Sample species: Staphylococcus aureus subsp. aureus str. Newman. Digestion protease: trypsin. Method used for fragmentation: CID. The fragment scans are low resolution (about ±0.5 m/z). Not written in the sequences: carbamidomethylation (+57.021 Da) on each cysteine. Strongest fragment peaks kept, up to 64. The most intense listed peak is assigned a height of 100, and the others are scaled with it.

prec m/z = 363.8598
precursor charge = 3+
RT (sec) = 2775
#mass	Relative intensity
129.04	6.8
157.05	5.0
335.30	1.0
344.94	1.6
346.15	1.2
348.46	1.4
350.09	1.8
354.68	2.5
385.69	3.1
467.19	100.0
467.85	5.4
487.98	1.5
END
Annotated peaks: y6++ at 385.69 | y7++ +Y at 467.19 | b2 +GV at 157.05 | a2 at 129.04
Peptide call: GVYAHYMLK[Label:13C(6)15N(2)], probability 99%
Chemical formula: C45[13C]6H76N10[15N]2O12S; Calculated monoisotopic mass: 1088.5568 Da; Error: +0.7 ppm; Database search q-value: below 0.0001; Stretches of unproven order: G1-V2, A4-K9